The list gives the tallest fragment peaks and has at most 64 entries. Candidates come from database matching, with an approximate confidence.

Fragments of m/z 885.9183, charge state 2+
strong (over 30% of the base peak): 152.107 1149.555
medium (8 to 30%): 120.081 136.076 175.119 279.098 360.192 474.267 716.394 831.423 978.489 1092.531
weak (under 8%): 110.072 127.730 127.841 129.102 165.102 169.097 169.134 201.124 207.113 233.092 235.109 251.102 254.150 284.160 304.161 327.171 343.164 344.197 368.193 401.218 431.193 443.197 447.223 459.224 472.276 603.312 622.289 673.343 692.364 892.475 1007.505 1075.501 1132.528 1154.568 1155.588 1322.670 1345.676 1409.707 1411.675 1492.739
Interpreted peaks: 175.119 y1; 304.161 y2; 474.267 y4; 603.312 y5; 716.394 y6; 831.423 y7; 978.489 y8; 1092.531 y9; 1149.555 y10; 1345.676 y11; 673.343 y11^2+; 1492.739 y12; 279.098 b2; 622.289 b4; 1075.501 y9-NH3; 1132.528 y10-NH3; 251.102 a2; 254.150 internal K(cr)G; 344.197 internal FK(cr); 368.193 internal K(cr)GN; 401.218 internal FK(cr)G; 459.224 internal DFK(cr); 120.081 F immonium; 136.076 Y immonium
Ranking: {"YDFK(cr)GNFDLEGLER": "99%"}
Modifications: crotonylation on K4
Molecular formula: C81H115N19O26
Calculated mass: 1769.8261 Da
Explained intensity: 57%
Cleavages seen: 11 of 13
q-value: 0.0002
Precursor neutral mass: 1769.822 Da

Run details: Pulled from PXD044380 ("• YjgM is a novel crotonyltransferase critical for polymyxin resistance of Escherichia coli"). Species sampled: Escherichia coli. The sample: material: whole-cell protein; genotype: wild type; extract: crotonyl-lysine peptide enrichment. The enzyme used for digestion was trypsin. MS instrument: Q Exactive | fragmentation: HCD.